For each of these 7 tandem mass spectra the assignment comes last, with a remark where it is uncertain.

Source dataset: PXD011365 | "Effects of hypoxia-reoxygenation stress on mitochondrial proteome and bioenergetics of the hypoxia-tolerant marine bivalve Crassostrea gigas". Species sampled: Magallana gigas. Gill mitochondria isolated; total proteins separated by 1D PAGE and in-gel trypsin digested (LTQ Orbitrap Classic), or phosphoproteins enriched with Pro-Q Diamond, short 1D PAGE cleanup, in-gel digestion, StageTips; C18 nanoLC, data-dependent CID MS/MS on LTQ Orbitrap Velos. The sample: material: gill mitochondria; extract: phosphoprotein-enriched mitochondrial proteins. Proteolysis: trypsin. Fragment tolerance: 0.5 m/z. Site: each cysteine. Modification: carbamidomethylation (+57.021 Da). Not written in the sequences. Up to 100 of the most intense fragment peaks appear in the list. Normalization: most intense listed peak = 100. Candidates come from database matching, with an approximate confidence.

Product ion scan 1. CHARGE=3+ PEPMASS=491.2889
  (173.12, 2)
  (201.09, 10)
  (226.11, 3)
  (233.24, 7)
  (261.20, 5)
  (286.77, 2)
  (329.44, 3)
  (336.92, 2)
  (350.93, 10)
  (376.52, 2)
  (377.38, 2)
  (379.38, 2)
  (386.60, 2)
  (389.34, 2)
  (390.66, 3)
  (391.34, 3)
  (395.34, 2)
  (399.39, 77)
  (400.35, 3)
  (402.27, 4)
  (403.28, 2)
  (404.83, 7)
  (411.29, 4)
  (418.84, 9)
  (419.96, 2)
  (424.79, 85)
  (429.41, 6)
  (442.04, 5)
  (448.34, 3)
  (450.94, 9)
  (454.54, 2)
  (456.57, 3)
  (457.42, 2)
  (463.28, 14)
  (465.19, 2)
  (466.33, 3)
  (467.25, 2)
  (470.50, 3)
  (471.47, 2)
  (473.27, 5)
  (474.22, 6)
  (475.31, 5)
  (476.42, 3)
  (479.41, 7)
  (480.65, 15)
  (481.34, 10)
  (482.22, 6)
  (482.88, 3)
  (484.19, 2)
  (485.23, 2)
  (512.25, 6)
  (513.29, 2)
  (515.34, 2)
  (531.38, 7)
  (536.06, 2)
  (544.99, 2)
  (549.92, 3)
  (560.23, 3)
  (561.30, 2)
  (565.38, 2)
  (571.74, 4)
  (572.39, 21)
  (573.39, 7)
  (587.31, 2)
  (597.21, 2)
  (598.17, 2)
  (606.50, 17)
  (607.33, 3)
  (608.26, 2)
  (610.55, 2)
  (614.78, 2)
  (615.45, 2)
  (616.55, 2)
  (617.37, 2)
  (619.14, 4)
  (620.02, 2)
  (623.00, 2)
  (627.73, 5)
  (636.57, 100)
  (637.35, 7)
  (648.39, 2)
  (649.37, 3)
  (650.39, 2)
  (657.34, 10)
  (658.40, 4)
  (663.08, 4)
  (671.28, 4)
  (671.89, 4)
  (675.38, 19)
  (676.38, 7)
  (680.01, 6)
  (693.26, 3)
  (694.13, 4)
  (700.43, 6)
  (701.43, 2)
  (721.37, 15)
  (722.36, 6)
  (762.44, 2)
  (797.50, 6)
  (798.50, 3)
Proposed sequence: LSPITYPQGLALAK, 99%
Mass error: +0.2 ppm
Matched intensity: 47%
Bonds covered: 8 of 13
Peak identities:
ion	m/z
a2	173.12
b2	201.09
y7²⁺	350.93
y8²⁺	399.39
y4	402.27
b4	411.29
b8²⁺	450.94
y9²⁺	480.65
b5	512.25
b5 isotope	513.29
y5	515.34
y6	572.39
y6 isotope	573.39
y12²⁺	636.57
b6-H2O	657.34
b6-H2O isotope	658.40
b6	675.38
b6 isotope	676.38
y7	700.43
y7 isotope	701.43
y8	797.50
y8 isotope	798.50

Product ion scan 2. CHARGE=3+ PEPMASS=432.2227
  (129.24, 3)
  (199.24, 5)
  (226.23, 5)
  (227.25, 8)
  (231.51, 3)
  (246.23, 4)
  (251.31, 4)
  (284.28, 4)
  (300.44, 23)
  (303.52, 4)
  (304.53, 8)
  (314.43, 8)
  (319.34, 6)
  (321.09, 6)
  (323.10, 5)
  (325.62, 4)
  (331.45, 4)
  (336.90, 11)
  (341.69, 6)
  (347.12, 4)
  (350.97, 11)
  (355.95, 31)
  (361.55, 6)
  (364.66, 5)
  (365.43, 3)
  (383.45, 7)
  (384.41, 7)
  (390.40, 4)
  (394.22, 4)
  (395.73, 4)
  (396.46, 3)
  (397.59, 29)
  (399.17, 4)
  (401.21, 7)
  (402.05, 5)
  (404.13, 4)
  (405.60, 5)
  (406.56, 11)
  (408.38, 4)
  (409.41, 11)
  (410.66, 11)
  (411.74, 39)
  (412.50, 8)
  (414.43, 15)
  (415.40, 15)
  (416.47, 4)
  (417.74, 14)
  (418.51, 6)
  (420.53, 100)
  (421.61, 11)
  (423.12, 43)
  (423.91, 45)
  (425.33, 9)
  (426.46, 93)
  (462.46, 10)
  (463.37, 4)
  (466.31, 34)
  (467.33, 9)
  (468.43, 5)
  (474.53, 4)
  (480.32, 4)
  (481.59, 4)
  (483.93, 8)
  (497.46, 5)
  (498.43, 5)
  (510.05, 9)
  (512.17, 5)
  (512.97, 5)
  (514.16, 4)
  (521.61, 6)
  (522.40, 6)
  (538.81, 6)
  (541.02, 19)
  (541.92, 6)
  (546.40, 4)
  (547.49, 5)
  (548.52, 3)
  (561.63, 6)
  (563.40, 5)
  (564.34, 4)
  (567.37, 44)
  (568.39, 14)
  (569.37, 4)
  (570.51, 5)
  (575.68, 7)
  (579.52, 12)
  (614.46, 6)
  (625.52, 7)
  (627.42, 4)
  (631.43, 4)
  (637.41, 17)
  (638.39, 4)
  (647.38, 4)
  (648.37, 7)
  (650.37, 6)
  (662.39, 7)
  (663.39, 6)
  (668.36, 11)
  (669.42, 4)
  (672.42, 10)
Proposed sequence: HDKVFTTGFSR, 99%
Mass error: -0.2 ppm
Matched intensity: 27%
Bonds covered: 6 of 10
Peak identities:
ion	m/z
b5²⁺	314.43
b6-H2O²⁺	355.95
y3	409.41
b7²⁺	415.40
parent-H2O³⁺	426.46
y4	466.31
y4 isotope	467.33
b4	480.32
y5	567.37
y5 isotope	568.39
y10²⁺	579.52
b5	627.42
y6	668.36
y6 isotope	669.42

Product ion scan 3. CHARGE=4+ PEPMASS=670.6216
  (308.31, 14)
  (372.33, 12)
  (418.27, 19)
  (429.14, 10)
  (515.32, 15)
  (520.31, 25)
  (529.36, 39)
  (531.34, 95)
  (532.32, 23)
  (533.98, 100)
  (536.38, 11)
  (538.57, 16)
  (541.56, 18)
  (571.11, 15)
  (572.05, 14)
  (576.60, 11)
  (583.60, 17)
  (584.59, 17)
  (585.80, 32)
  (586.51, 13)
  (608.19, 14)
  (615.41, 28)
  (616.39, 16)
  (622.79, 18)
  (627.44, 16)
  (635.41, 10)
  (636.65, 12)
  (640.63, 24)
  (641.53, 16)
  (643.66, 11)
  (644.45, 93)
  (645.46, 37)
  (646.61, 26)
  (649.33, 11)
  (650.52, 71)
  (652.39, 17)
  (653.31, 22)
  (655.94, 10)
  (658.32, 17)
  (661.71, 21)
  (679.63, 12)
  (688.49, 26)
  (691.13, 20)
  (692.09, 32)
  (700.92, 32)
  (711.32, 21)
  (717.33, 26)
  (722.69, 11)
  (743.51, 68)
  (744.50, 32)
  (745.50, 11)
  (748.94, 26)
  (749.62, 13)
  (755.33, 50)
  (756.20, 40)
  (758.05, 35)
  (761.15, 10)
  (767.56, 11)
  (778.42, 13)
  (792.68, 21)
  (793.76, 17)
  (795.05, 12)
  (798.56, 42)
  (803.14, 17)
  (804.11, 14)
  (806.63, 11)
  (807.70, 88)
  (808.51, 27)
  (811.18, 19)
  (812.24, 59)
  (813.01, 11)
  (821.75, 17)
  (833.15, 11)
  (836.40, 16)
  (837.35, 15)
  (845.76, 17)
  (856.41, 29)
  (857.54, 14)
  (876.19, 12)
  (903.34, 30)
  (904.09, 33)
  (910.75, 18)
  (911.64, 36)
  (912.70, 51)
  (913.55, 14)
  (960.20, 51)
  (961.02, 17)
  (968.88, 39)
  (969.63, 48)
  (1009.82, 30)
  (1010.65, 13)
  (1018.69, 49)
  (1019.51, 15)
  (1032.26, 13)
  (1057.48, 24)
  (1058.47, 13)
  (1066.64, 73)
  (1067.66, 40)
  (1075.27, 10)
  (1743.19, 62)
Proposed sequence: AVVDHVSDSFLETNVPLLVLIEAAK, 99%
Mass error: +1.6 ppm
Matched intensity: 55%
Bonds covered: 12 of 24
Peak identities:
ion	m/z
y7²⁺	372.33
y4	418.27
b10²⁺	529.36
y5	531.34
y5 isotope	532.32
y10²⁺	533.98
y11²⁺	583.60
b11²⁺	585.80
y6-NH3	627.44
y12²⁺	640.63
y6	644.45
y6 isotope	645.46
b12²⁺	650.52
y13²⁺	691.13
b13-H2O²⁺	692.09
b13²⁺	700.92
y7	743.51
y7 isotope	744.50
b14-H2O²⁺	748.94
y14²⁺	755.33
b14²⁺	758.05
y15-H2O²⁺	803.14
b15²⁺	807.70
y15²⁺	812.24
b16²⁺ or y8	856.41
b17²⁺	912.70
b18-H2O²⁺	960.20
b18²⁺	968.88
y9	969.63
b19²⁺	1018.69
b10	1057.48
b10 isotope	1058.47
y10	1066.64
y10 isotope	1067.66
b20²⁺	1075.27

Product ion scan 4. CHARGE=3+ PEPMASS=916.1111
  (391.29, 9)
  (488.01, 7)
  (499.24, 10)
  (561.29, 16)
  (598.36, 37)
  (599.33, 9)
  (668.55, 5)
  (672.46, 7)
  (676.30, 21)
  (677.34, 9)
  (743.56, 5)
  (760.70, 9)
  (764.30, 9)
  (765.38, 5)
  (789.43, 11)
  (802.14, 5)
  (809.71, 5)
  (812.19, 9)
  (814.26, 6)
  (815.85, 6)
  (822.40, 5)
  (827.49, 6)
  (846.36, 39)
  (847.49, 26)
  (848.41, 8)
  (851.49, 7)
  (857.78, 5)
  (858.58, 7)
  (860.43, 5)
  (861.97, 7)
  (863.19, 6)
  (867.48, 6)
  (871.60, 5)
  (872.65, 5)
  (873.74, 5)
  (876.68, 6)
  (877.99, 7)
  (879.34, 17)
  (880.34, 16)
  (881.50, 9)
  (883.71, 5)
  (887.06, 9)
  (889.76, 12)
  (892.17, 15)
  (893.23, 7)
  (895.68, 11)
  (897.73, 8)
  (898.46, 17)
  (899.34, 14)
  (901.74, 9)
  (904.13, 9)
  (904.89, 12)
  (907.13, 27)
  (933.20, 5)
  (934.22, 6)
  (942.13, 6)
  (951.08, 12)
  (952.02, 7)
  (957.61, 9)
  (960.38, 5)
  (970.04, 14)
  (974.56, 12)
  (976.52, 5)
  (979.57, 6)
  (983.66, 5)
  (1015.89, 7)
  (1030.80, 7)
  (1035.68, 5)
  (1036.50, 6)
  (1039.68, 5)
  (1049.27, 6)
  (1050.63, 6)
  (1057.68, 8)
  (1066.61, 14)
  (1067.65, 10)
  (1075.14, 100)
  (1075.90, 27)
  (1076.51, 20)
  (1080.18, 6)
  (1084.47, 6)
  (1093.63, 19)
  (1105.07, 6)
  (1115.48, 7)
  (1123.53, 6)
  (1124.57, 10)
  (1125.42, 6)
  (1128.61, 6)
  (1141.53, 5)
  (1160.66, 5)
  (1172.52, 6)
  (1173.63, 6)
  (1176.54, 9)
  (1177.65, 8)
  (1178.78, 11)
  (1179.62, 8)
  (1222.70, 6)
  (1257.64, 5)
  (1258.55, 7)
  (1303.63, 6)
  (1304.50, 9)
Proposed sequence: VDKGVVPLAGTEDECTTQGLDGLSER, 99%
Mass error: -0.4 ppm
Matched intensity: 38%
Bonds covered: 10 of 25
Peak identities:
ion	m/z
y3	391.29
b5	499.24
y5	561.29
b6	598.36
b6 isotope	599.33
y6	676.30
y7	789.43
y8	846.36
y8 isotope	847.49
b17²⁺	887.06
b18²⁺	951.08
y18²⁺	970.04
y9	974.56
b19²⁺	979.57
y20²⁺	1075.14
b21²⁺	1093.63
y21²⁺	1124.57
y11	1176.54
y11 isotope	1177.65
b23²⁺	1178.78

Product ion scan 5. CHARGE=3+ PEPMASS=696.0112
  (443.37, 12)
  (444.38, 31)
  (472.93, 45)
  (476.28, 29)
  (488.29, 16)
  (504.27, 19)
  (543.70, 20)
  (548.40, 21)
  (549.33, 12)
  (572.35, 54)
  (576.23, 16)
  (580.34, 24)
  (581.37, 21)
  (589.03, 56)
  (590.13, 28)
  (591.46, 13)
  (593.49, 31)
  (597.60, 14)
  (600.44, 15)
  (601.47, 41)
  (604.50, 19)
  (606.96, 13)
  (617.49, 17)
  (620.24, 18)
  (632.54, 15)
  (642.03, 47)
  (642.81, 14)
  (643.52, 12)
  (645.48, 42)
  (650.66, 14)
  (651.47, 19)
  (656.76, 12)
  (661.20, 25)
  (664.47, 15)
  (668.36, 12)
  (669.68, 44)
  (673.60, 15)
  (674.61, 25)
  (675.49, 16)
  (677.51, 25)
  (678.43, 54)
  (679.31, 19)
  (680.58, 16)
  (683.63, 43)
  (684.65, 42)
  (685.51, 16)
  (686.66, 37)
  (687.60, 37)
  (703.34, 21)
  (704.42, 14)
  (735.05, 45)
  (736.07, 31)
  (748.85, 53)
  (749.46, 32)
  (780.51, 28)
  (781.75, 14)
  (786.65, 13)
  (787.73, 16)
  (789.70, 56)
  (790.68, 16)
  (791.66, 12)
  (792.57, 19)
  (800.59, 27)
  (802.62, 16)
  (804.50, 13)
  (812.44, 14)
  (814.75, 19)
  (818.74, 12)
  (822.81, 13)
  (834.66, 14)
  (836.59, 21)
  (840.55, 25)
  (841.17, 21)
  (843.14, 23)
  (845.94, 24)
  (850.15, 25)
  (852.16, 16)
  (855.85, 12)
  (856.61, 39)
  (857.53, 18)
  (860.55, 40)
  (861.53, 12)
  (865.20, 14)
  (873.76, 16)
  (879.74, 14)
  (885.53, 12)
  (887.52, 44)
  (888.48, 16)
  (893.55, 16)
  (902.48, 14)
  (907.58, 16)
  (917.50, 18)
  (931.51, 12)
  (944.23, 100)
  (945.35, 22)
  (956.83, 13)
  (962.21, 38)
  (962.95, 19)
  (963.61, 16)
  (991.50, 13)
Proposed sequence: [Gln->pyro-Glu]-QMVTM[Oxidation]IPGDGIGPEISQSVK, 55% or [Gln->pyro-Glu]-QM[Oxidation]VTMIPGDGIGPEISQSVK, 40%
Peak identities (first sequence):
ion	m/z
y5	548.40
b12²⁺	600.44
b6	703.34
y15²⁺	748.85
y8	887.52
y8 isotope	888.48

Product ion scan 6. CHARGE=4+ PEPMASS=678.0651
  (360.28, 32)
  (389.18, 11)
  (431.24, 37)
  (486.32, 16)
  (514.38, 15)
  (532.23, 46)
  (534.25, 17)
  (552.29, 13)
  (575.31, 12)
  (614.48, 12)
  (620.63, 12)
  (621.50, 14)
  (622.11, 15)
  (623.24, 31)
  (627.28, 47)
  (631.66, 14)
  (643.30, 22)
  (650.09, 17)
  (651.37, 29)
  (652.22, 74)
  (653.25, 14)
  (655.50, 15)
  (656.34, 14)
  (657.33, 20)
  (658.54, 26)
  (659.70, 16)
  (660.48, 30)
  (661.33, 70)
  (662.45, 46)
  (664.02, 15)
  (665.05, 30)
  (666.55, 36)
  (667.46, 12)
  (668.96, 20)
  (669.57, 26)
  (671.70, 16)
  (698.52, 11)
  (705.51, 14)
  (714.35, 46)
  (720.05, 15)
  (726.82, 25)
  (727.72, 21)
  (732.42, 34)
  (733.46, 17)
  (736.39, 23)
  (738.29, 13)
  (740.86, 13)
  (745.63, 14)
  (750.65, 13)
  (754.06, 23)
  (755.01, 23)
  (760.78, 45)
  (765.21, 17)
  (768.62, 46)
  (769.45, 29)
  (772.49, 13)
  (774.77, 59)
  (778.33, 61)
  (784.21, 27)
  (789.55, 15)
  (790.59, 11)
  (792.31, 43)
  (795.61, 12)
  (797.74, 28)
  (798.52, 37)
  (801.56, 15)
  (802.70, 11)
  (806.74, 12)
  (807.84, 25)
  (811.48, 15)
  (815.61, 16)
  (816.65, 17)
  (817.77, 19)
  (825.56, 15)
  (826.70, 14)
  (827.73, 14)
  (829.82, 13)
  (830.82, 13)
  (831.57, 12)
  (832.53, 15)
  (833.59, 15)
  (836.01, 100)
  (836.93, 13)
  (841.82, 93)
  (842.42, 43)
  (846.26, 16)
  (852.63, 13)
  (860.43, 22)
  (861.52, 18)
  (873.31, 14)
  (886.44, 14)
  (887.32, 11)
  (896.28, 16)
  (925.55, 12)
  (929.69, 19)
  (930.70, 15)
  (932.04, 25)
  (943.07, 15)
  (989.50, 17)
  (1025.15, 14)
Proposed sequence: SVMAYVSSYYHAFSGAQQAETAANR, 99%
Mass error: +0.9 ppm
Matched intensity: 25%
Bonds covered: 13 of 24
Peak identities:
ion	m/z
y3	360.28
b4	389.18
y4	431.24
y5	532.23
b5-H2O	534.25
b5	552.29
y6-H2O	643.30
b6	651.37
y6	661.33
y7	732.42
y7 isotope	733.46
b7	738.29
b13²⁺	754.06
y21³⁺	774.77
y23³⁺	841.82
y8	860.43
b17²⁺	925.55
y17²⁺	943.07
b18²⁺	989.50
b19²⁺	1025.15

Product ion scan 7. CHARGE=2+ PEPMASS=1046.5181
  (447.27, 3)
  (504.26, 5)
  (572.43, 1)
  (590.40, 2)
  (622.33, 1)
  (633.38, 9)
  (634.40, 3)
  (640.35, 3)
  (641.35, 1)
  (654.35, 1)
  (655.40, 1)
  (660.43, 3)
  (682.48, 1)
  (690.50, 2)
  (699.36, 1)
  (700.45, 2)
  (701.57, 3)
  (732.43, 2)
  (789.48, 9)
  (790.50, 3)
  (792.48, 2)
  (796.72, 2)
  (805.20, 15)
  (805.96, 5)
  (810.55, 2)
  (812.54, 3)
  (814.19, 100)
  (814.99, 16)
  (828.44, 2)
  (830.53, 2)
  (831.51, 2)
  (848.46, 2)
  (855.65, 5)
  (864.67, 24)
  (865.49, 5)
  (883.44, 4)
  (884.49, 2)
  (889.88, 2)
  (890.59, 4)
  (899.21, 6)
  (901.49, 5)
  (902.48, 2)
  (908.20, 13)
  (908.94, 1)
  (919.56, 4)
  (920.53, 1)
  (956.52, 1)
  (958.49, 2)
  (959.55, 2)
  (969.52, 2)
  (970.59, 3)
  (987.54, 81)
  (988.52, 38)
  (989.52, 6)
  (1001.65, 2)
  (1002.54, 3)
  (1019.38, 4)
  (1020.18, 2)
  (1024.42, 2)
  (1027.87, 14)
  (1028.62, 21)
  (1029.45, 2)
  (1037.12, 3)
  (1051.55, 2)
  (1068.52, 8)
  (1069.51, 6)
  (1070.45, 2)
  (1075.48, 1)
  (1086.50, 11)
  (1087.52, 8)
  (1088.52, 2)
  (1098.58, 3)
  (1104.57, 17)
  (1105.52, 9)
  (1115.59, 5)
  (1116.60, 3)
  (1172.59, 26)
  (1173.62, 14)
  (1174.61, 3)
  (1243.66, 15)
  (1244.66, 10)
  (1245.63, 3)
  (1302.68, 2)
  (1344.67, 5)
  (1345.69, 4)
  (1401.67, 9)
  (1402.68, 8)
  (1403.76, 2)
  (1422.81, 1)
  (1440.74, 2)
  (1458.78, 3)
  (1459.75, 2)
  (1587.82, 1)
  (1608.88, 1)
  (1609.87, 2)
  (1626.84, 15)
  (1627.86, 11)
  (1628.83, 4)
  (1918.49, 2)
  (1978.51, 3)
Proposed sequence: YLSTPQGTAGQPTGVETVER selected as M+1, 90%
Matched intensity: 73%
Bonds covered: 14 of 19
Peak identities:
ion	m/z
b4-H2O	447.27
y4	504.26
y5	633.38
y5 isotope	634.40
y14²⁺	701.57
y6	732.43
y7	789.48
y7 isotope	790.50
y16-H2O²⁺	805.20
y16²⁺	814.19
b8-H2O	830.53
b8	848.46
y17²⁺	864.67
y8	890.59
b9-H2O	901.49
y18²⁺	908.20
b9	919.56
b9 isotope	920.53
y9-H2O	969.52
y9-NH3	970.59
y9	987.54
y9 isotope	988.52
parent-H2O²⁺	1037.12
b11-H2O	1086.50
y10-NH3	1098.58
b11	1104.57
b11 isotope	1105.52
y10	1115.59
y10 isotope	1116.60
y11	1172.59
y11 isotope	1173.62
y12	1243.66
y12 isotope	1244.66
b13	1302.68
y13	1344.67
y13 isotope	1345.69
y14	1401.67
y14 isotope	1402.68
b15-H2O	1440.74
b15	1458.78
b15 isotope	1459.75
b16	1587.82
y16	1626.84
y16 isotope	1627.86